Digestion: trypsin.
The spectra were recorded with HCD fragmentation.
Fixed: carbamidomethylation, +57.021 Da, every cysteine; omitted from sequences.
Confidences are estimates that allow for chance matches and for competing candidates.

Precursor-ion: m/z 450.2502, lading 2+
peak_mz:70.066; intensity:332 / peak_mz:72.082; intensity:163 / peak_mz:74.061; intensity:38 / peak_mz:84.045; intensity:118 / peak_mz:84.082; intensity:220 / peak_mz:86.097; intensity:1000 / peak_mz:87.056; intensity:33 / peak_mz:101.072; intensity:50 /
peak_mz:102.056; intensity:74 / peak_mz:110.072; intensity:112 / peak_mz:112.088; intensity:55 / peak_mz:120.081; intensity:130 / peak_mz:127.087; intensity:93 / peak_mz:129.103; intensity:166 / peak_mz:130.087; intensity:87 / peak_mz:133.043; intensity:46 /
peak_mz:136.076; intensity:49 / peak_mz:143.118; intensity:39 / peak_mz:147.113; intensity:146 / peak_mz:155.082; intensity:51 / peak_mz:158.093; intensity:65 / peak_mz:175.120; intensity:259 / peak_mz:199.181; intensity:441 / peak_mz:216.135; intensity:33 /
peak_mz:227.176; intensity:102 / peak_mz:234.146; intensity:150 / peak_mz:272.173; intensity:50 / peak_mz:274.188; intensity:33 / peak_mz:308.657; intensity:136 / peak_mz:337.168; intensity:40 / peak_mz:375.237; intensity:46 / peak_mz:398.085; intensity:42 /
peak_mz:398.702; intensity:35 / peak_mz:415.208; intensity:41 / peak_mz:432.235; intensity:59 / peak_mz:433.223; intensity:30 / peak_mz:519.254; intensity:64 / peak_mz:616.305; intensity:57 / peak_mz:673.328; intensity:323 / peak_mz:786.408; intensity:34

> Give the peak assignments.
  175.120 y1 +R
  519.254 y4 +SQE
  616.305 y5 +P
  308.657 y5^2+
  673.328 y6 +G
  337.168 y6^2+
  786.408 y7 +L
  227.176 b2 +LL
  158.093 y1-NH3
  199.181 a2
  127.087 int. GP-CO
  155.082 int. GP
  70.066 imm P
  84.045 imm E-H2O
  86.097 imm L/I
  101.072 imm Q
  102.056 imm E
  112.088 imm R-NH3

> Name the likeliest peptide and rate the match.
LLGPSQER
ID confidence: 99%
Other candidates: -

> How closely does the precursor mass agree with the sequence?
Calculated m/z 450.2509 implies an error of -1.5 ppm.

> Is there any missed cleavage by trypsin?
It has none.

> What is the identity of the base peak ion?
m/z 86.097 is due to imm L/I, that is, the immonium ion of leucine or isoleucine.